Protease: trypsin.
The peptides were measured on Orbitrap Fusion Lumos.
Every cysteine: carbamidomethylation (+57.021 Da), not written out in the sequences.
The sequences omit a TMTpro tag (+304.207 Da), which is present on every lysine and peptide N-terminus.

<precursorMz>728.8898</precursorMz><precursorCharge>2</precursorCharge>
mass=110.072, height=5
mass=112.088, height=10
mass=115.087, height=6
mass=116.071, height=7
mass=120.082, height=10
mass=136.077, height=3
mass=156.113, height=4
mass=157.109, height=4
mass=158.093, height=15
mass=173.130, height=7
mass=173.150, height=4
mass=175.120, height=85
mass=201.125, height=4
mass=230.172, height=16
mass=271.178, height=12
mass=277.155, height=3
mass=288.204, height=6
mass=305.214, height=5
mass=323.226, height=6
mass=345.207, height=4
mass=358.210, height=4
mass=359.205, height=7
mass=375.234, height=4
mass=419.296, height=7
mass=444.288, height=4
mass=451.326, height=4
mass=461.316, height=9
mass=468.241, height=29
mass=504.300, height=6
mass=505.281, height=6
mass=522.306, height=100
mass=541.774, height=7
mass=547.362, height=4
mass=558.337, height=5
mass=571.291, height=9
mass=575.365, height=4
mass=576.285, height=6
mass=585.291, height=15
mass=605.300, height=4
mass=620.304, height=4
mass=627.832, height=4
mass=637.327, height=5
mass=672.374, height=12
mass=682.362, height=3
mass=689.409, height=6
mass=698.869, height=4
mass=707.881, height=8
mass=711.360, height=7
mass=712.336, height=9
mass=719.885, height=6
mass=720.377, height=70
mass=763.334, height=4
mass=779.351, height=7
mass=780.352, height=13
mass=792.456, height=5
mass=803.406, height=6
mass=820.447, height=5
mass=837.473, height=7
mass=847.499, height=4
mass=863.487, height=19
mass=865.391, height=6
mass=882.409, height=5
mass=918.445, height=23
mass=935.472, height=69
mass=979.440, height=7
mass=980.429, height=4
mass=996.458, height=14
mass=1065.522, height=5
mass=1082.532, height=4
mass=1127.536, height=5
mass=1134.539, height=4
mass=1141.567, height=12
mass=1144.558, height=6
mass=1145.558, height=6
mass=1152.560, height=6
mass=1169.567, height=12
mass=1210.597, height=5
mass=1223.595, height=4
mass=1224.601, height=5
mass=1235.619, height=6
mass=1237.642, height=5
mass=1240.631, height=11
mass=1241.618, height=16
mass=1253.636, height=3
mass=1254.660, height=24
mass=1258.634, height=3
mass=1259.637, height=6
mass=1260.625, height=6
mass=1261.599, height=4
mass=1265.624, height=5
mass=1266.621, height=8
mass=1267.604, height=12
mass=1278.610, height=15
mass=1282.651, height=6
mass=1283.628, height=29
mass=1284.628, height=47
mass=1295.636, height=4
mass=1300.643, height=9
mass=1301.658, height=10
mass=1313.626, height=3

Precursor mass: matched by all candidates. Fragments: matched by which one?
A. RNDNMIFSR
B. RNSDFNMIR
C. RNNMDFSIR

Choose C, RNNMDFSIR. Compare the matched b and y ions: 9 for A, 9 for B and 18 for C.

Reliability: secure, 99%
Peak identities: y4 at 522.306; y1 at 175.120; p-NH3++ at 720.377; b5 at 935.472; b5++ at 468.241; a8 at 1254.660; b5-NH3 at 918.445; y1-NH3 at 158.093; b7++ at 585.291; y8 at 996.458; b7 at 1169.567; b3-NH3 at 672.374; y2-NH3 at 271.178; immonium F at 120.082; immonium R-NH3 at 112.088; b1 at 461.316; b6++ at 541.774; SI-CO internal at 173.130; y8-NH3 at 979.440; b7-NH3 at 1152.560; p-H2O++ at 719.885; b7-H2O++ at 576.285; y4-H2O at 504.300; b4-NH3 at 803.406; y4-NH3 at 505.281; b3 at 689.409; b8 at 1282.651; y2 at 288.204; y7-NH3 at 865.391; b6-NH3 at 1065.522; y5 at 637.327; y7 at 882.409; b8-NH3 at 1265.624; b2-NH3 at 558.337; cleaved tag at 305.214; b4 at 820.447; SI internal at 201.125; b6 at 1082.532; y5-NH3 at 620.304; a2 at 547.362; y3 at 375.234; y1-H2O at 157.109; y3-NH3 at 358.210; b2 at 575.365